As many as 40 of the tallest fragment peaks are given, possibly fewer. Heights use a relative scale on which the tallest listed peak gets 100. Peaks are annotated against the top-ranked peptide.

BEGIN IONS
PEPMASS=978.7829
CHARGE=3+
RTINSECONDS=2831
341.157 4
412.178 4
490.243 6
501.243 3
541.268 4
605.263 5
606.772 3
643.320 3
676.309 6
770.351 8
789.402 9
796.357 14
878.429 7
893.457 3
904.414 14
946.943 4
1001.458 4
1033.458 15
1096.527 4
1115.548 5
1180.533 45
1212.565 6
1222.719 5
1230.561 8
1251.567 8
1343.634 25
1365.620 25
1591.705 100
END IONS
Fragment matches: 490.24: y3+ +WER; 605.26: y4+ +D; 676.31: y5+ +A; 789.40: y6+ +I; 904.41: y7+ +D; 1033.46: y8+ +E; 1180.53: y9+ +F; 1251.57: y10+ +A; 1365.62: y11+ +N; 1591.71: y13+ +PE; 796.36: y13++; 770.35: b6+; 1230.56: b10+; 1343.63: b11+ +L; 606.77: b10-H2O++
Plausible peptides:
  NDPWKEPFESLPENAFEDIADWER, probability 0.99
Modified residues: none | Calculated mass: 2933.3144 Da | Precursor mass error: +4.2 ppm | Intensity explained: 84% | Backbone bonds with an ion: 12 of 23

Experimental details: Sample: Arabidopsis thaliana. Experimental condition: material: rosette leaf, StrepTactin affinity eluate. The digestion used trypsin. Which instrument? Q Exactive.